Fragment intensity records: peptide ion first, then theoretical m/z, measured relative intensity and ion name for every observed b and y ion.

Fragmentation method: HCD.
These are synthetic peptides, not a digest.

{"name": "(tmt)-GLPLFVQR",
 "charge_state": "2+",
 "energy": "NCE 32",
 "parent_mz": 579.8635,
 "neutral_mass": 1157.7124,
 "peak_mz": [757.481, 759.451, 175.119, 400.276, 856.549, 610.413, 984.608, 287.192, 872.535, 402.246, 549.314, 497.328, 303.178],
 "y": [100, 100, 81, 55, 49, 47, 42, 22, 10, 6, 6, 5, 4],
 "ann": ["b5", "y6", "y1", "b2", "b6", "b4", "b7", "b1", "y7", "y3", "y4", "b3", "y2"]}

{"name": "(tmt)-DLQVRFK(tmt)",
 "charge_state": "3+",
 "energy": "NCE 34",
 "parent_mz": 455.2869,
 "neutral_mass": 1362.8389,
 "peak_mz": [510.332, 523.344, 345.197, 376.276, 586.340, 458.281, 421.258, 389.760, 453.790, 685.408, 262.176, 340.226, 494.793],
 "y": [100, 62, 52, 44, 42, 40, 37, 9, 7, 7, 6, 5, 4],
 "ann": ["y6++", "y2", "b1", "y1", "b3", "b2", "b5++", "y4++", "y5++", "b4", "y2++", "y3++", "b6++"]}

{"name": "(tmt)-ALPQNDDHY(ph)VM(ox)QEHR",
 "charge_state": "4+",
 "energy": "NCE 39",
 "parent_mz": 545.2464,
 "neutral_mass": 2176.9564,
 "peak_mz": [414.291, 301.207, 312.178, 175.119, 441.220, 569.279, 682.298, 560.783, 639.403, 156.593, 598.239, 716.314, 511.344, 655.753, 713.266, 731.832, 770.288, 815.383],
 "y": [100, 39, 20, 14, 7, 6, 4, 3, 3, 2, 2, 2, 1, 1, 1, 1, 1, 1],
 "ann": ["b2", "b1", "y2", "y1", "y3", "y4", "b9++", "b8++", "b4", "y2++", "y8++", "y5", "b3", "y9++", "y10++", "b10++", "y11++", "y6"]}

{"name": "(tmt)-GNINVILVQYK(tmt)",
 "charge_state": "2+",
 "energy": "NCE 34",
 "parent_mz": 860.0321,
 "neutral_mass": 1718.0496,
 "peak_mz": [840.514, 727.430, 667.398, 628.362, 539.339, 376.276, 879.550, 953.598, 766.466, 401.235, 992.634, 1052.667, 514.319, 1180.725, 1205.745, 287.192, 1091.703, 1343.788, 1318.830],
 "y": [100, 99, 94, 85, 75, 72, 71, 69, 64, 55, 49, 46, 44, 20, 19, 17, 13, 6, 4],
 "ann": ["b6", "b5", "y3", "b4", "y2", "y1", "y5", "b7", "y4", "b2", "y6", "b8", "b3", "b9", "y8", "b1", "y7", "b10", "y9"]}

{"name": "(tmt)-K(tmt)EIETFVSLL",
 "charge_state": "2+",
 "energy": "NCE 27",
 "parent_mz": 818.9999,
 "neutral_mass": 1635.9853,
 "peak_mz": [696.911, 653.395, 753.453, 603.860, 530.326, 1305.782, 245.186, 332.218, 1206.714, 958.597, 1059.645, 1392.814, 431.286, 716.471, 829.555],
 "y": [100, 97, 59, 36, 7, 6, 5, 3, 3, 2, 2, 2, 1, 1, 1],
 "ann": ["b8++", "b7++", "b9++", "b6++", "b5++", "b7", "y2", "y3", "b6", "b4", "b5", "b8", "y4", "b2", "b3"]}

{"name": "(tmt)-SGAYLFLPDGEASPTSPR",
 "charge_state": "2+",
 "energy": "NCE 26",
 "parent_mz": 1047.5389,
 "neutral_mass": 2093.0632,
 "peak_mz": [981.561, 901.437, 1113.517, 868.477, 721.408, 1193.640, 608.324, 445.261, 1226.601, 715.373, 1373.670, 557.304, 317.202, 644.336, 272.172, 1486.754, 1537.774, 359.204, 374.224, 1379.704, 1649.817, 175.119, 844.416],
 "y": [100, 93, 91, 53, 46, 42, 31, 24, 22, 21, 19, 12, 9, 9, 8, 8, 7, 5, 5, 4, 4, 3, 3],
 "ann": ["b7", "y9", "y11", "b6", "b5", "b9", "b4", "b3", "y12", "y7", "y13", "y5", "b1", "y6", "y2", "y14", "b13", "y3", "b2", "b11", "y15", "y1", "y8"]}

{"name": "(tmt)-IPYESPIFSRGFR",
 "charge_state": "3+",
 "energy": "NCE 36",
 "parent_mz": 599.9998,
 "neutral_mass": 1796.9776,
 "peak_mz": [728.373, 343.254, 533.793, 732.413, 175.119, 819.445, 603.370, 490.277, 379.209, 679.846, 812.440, 979.547, 598.315, 769.410, 385.209, 622.342, 710.395, 1029.582, 1066.579, 311.675, 440.307, 738.906, 882.494, 1195.622, 1455.738],
 "y": [100, 47, 31, 17, 14, 14, 12, 8, 5, 5, 4, 4, 3, 3, 2, 2, 2, 2, 2, 1, 1, 1, 1, 1, 1],
 "ann": ["y12++", "b1", "y9++", "b4", "y1", "b5", "b3", "y8++", "y3", "y11++", "b12++", "y8", "y10++", "y6", "y6++", "y5", "b10++", "b7", "y9", "y5++", "b2", "b11++", "y7", "y10", "y12"]}

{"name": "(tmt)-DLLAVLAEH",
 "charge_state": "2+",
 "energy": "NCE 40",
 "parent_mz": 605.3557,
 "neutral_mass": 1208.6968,
 "peak_mz": [156.077, 642.402, 741.471, 571.365, 458.281, 854.555, 345.197, 285.119, 356.156, 925.592, 469.241, 1054.635],
 "y": [100, 93, 63, 41, 24, 18, 17, 9, 8, 7, 3, 2],
 "ann": ["y1", "b4", "b5", "b3", "b2", "b6", "b1", "y2", "y3", "b7", "y4", "b8"]}

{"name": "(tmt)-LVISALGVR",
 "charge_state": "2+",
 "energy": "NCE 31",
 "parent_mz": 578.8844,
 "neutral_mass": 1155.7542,
 "peak_mz": [814.515, 175.119, 343.254, 883.581, 713.476, 715.446, 442.323, 826.560, 602.362, 982.650, 555.407, 642.439, 444.293, 515.330, 331.209, 274.187],
 "y": [100, 89, 82, 77, 59, 59, 51, 41, 35, 34, 33, 21, 7, 7, 6, 2],
 "ann": ["y8", "y1", "b1", "b7", "b5", "y7", "b2", "b6", "y6", "b8", "b3", "b4", "y4", "y5", "y3", "y2"]}

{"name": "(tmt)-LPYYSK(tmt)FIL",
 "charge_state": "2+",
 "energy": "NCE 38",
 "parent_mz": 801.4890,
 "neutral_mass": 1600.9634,
 "peak_mz": [343.254, 1259.724, 679.400, 605.865, 836.544, 735.942, 999.608, 749.512, 603.370, 766.434, 1162.671, 440.307, 245.186, 853.466],
 "y": [100, 65, 25, 14, 14, 12, 11, 8, 6, 5, 5, 3, 2, 2],
 "ann": ["b1", "y8", "b7++", "b6++", "y5", "b8++", "y6", "y4", "b3", "b4", "y7", "b2", "y2", "b5"]}

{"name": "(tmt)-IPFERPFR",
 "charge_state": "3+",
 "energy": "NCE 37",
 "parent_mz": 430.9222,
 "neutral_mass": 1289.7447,
 "peak_mz": [343.254, 474.756, 419.240, 175.119, 587.375, 288.174, 436.763, 948.505, 210.124, 322.187, 716.418, 440.307, 558.824, 352.696, 426.230, 485.290, 575.341, 851.452],
 "y": [100, 76, 46, 32, 19, 18, 10, 8, 7, 7, 7, 4, 4, 3, 2, 2, 2, 1],
 "ann": ["b1", "y7++", "y3", "y1", "b3", "y4++", "b5++", "y7", "y3++", "y2", "b4", "b2", "b7++", "y5++", "y6++", "b6++", "y4", "y6"]}

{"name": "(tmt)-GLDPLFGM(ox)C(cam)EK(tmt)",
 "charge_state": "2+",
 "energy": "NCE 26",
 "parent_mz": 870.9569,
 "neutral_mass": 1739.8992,
 "peak_mz": [515.303, 1226.611, 376.276, 400.276, 869.406, 872.508, 725.440, 613.809, 665.349, 1016.474, 287.192, 505.318, 929.529, 1341.638, 1365.638],
 "y": [100, 45, 7, 5, 5, 5, 4, 3, 3, 3, 2, 2, 2, 2, 2],
 "ann": ["b3", "y8", "y1", "b2", "y5", "b6", "b5", "y8++", "y3", "y6", "b1", "y2", "b7", "y9", "b10"]}

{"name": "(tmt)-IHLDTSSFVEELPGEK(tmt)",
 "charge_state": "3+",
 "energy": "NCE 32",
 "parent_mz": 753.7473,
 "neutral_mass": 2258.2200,
 "peak_mz": [659.393, 679.861, 330.200, 615.340, 744.383, 492.272, 565.806, 562.340, 376.276, 1130.604, 772.477, 708.424, 983.536, 1030.562, 1229.673, 405.240, 448.756, 505.318, 901.519, 1487.758, 480.313, 809.472, 896.504, 343.254, 354.716, 386.742, 593.397, 1129.630, 1358.715, 1600.842, 800.925],
 "y": [100, 24, 20, 16, 16, 14, 14, 13, 11, 8, 7, 5, 5, 5, 5, 4, 4, 4, 4, 4, 3, 3, 3, 2, 2, 2, 2, 2, 2, 2, 1],
 "ann": ["y4", "b10++", "y4++", "b9++", "b11++", "b7++", "b8++", "y3", "y1", "b8", "y5", "b4", "b7", "y7", "b9", "b5++", "b6++", "y2", "y6", "b11", "b2", "b5", "b6", "b1", "b4++", "y5++", "b3", "y8", "b10", "b12", "b12++"]}